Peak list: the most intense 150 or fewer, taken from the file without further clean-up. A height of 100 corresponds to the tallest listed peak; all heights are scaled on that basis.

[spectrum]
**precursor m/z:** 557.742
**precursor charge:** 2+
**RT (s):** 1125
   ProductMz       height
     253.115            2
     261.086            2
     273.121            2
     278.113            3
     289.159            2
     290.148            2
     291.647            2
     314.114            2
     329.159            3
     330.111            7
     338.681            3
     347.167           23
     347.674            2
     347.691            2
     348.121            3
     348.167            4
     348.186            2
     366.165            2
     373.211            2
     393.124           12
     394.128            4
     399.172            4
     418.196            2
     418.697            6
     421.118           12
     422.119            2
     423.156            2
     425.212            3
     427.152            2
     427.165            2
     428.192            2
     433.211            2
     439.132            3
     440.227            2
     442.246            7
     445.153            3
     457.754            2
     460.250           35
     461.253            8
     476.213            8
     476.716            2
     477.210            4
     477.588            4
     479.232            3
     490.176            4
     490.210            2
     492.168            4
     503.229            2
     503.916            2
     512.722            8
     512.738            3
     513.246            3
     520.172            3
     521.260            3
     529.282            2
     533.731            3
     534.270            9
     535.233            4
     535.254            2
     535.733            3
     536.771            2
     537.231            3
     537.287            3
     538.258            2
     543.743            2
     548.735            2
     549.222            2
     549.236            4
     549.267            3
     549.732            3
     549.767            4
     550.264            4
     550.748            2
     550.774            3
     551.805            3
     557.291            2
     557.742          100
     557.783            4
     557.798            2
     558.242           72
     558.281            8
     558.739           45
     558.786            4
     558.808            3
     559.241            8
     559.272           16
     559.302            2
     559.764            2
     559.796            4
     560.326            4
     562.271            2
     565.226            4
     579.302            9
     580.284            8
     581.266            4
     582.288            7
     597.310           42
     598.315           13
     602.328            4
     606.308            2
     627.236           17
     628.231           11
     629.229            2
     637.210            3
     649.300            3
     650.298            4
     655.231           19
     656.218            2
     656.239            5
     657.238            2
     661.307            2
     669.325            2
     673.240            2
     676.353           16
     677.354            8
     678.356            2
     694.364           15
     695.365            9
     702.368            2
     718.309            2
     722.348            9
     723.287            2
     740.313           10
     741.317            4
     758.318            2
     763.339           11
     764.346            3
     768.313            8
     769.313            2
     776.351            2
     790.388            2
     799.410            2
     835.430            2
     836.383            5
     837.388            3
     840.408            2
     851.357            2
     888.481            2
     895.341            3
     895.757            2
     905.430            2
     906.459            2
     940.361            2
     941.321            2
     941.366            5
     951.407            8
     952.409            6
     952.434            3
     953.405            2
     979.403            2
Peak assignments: none
Rank 1: unassigned
Precursor neutral mass: 1113.469 Da

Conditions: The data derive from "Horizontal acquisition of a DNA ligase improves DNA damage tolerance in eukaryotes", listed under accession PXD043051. Taxonomy: Adineta vaga. Experimental condition: material: whole animal soluble protein extract. Proteins were proteolysed with trypsin. Source instrument: timsTOF Pro.